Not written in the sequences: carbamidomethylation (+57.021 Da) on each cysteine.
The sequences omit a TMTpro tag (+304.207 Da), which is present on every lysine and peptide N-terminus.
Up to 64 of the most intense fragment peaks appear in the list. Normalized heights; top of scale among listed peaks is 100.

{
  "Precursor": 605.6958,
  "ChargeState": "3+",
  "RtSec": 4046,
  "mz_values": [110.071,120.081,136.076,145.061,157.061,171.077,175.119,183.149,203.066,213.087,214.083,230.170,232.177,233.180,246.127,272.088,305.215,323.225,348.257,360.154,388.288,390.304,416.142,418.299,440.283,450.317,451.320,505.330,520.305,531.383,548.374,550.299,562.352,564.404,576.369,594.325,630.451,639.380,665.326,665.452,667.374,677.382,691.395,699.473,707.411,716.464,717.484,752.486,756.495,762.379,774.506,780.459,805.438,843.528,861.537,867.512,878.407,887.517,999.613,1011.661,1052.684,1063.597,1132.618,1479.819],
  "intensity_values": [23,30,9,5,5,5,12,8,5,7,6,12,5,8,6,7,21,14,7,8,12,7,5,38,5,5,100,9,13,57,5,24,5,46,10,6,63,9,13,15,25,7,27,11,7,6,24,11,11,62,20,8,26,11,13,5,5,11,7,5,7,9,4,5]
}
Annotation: 451.32 y1 +K, 564.40 y2 +L, 665.45 y3 +T, 752.49 y4 +S, 867.51 y5 +D, 418.30 b1 +L, 531.38 b2 +L, 630.45 b3 +V, 717.48 b4 +S, 774.51 b5 +G, 861.54 b6 +S, 1063.60 b8 +SD, 699.47 b4-H2O, 756.50 b5-H2O, 843.53 b6-H2O, 1132.62 b9-H2O, 390.30 a1, 145.06 internal SG, 203.07 internal SD, 305.22 cleaved tag
Best match: LLVSGSSDSTLK [near certain]
Mods: only the fixed ones | Chemical formula: C67[13C]14H141N15[15N]4O26 | Error: +0.5 ppm | Share of listed intensity explained: 49% | Protein match: Notchless protein homolog 1 (Nle1, B2GV82) | Organism: Rattus norvegicus | Observed mass: 1814.066 Da

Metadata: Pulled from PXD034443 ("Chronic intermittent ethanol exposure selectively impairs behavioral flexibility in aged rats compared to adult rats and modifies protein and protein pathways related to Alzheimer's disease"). In terms of species, the sample is from Rattus norvegicus. Sample conditions: material: hippocampus; time: aged (70 weeks old at start); tmt mix: ethanol gavage and water gavage rats; fraction: 13. The digesting enzyme was trypsin. What were the spectra measured on? Q Exactive HF.